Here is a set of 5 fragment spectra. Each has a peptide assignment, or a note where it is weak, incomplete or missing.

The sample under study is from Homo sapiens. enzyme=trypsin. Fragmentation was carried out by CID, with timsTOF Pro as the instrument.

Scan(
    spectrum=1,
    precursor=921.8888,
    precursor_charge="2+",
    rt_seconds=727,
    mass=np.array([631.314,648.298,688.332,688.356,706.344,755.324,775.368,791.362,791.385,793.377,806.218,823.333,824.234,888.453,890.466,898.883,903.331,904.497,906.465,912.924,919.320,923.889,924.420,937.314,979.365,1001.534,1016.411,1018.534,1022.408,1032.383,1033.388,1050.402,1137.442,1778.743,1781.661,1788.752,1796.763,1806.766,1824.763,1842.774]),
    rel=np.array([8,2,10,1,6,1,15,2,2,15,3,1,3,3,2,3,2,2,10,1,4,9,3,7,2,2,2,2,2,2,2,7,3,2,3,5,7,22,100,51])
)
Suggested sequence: unidentified

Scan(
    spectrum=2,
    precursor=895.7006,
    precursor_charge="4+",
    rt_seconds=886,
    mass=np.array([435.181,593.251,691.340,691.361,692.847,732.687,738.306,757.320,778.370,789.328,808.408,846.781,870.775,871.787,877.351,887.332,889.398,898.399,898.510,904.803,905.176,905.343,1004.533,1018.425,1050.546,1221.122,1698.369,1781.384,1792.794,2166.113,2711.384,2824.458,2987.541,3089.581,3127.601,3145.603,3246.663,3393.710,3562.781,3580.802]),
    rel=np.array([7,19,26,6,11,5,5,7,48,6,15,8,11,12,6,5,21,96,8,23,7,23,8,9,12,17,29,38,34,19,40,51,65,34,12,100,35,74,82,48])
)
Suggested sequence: GEFTGTYITAVTATSNEIKESPLHGTQNTINKR via the M+1 peak (weak)
Fragment matches: b4 at 435.181, b6 at 593.251, b7-H2O at 738.306, y23³⁺ at 846.781, y19 at 2166.113, y29-NH3 at 3127.601

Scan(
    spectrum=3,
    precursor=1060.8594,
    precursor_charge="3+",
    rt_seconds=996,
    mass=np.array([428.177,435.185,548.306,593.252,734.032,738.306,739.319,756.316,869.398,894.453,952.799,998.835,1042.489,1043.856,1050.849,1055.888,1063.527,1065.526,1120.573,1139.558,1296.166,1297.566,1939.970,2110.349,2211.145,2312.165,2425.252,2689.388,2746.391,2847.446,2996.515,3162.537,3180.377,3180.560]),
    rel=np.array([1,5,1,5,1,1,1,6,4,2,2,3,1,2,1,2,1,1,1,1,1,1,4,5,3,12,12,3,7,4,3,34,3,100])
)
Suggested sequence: GEFTGTYITAVTATSNEIKESPLHGTQNTI (strong)
Precursor error: -1.8 ppm
Intensity explained: 72%
Source protein: Avidin (AVD, P02701)
Species: Gallus gallus
Peptide ends: one end was not made by the enzyme
Order not shown by the fragments: G1-E2, A10-T12, A13-I30
Fragment matches: b4 at 435.185, b6 at 593.252, b7-H2O at 738.306, b7 at 756.316, b8 at 869.398, y28³⁺ at 998.835, y18 at 1939.970, y21 at 2211.145, y22 at 2312.165, y23 at 2425.252, y25 at 2689.388, y26 at 2746.391, y27 at 2847.446, prec at 3180.560

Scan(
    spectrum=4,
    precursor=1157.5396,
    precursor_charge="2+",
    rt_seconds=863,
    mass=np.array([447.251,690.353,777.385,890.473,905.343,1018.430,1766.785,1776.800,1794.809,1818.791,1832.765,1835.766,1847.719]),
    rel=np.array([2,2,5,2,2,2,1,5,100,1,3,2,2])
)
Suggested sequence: no reliable match

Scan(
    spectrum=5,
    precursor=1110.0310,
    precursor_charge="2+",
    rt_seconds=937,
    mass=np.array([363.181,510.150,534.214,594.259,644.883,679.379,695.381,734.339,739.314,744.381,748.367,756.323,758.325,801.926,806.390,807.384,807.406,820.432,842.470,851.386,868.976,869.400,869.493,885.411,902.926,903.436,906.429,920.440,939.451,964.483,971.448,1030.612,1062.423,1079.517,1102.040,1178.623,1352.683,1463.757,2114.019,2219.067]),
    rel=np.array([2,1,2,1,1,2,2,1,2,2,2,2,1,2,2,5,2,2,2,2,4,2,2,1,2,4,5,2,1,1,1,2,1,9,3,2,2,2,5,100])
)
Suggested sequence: GEFTGTYITAVTATSNEIKES (strong)
Precursor error: -7.5 ppm
Intensity explained: 66%
Source protein: Avidin (AVD, P02701)
Species: Gallus gallus
Peptide ends: one end was not made by the enzyme
Order not shown by the fragments: G1-Y7, T9-V11, T12-T14, S15-I18, K19-E20
Fragment matches: y3 at 363.181, b7 at 756.323, y7 at 806.390, b8-H2O at 851.386, b8 at 869.400, y10 at 1079.517, y14 at 1463.757, b20 at 2114.019, prec at 2219.067